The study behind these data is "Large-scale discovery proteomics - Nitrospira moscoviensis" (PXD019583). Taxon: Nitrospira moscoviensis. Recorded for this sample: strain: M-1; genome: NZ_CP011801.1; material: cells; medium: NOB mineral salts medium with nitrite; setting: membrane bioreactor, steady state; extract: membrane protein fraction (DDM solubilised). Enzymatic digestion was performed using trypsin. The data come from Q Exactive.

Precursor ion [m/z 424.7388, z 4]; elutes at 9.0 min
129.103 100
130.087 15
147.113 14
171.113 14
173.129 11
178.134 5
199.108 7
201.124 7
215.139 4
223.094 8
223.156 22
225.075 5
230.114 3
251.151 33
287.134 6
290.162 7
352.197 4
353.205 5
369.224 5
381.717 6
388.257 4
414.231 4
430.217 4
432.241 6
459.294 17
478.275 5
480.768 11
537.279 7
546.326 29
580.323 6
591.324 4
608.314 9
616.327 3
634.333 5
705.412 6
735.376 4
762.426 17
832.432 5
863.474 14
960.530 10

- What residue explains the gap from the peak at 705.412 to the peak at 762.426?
  Gap: 57.014 | Match: glycine (G) | Residue mass: 57.021

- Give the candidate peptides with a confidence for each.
  1. HLTQGAKPTGPSRFAK [0.99]

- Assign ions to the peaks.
  y1 (147.113), y6 (705.412), y6 2+ (353.205), y7 (762.426), y7 2+ (381.717), y8 (863.474), y8 2+ (432.241), y9 (960.530), y9 2+ (480.768), b2 (251.151), b3 (352.197), b5 (537.279), b6 (608.314), y1-H2O (129.103), y1-NH3 (130.087), y2-NH3 (201.124), y5-NH3 (591.324), a2 (223.156), a6 (580.323), int. PT-CO (171.113), int. PT (199.108), int. LT (215.139), int. TQ (230.114), int. TQG (287.134)

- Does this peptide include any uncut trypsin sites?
  It contains 1, located after R13.

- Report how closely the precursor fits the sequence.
  Computed m/z 424.7377, giving +2.6 ppm error.